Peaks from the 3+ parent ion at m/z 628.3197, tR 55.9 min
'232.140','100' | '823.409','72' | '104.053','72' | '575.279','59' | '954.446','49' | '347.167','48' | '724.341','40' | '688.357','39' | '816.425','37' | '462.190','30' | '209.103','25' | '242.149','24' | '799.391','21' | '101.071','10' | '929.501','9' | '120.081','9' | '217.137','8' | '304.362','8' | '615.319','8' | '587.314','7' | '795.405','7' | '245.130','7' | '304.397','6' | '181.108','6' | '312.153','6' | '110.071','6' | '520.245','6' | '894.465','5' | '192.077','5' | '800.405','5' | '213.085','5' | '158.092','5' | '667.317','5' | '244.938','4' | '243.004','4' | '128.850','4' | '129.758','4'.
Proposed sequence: HPDVFNIMLQLLDDGR
Est. probability: 99%
Molecular formula: C83H131N23O25S; Precursor error: -1.8 ppm; Matched intensity: 81%; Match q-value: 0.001; Termini: one end was not made by the enzyme; Residues the ladder does not order: H1-N6, G15-R16
Peak assignments: 101.07 (Imm-Q), 104.05 (Imm-M), 110.07 (Imm-H), 120.08 (Imm-F), 158.09 (y1-NH3), 213.09 (int(PD)), 217.14 (int(IM-CO)), 232.14 (y2), 242.15 (int(LQ)), 245.13 (int(IM)), 312.15 (int(PDV)), 347.17 (y3), 462.19 (y4), 575.28 (y5), 587.31 (y10 2+), 688.36 (y6), 799.39 (y7-NH3), 816.43 (y7), 823.41 (b7), 929.50 (y8), 954.45 (b8)

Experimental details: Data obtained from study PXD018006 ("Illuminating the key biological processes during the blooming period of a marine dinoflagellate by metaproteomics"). Species sampled: Prorocentrum donghaiense. Conditions of this sample: material: cells (field phytoplankton); setting: coastal sea, dinoflagellate bloom area; extract: tryptic peptides, high-pH reversed-phase fraction. The proteins were cleaved with trypsin. The spectra come from Q Exactive HF, and fragmentation was by HCD.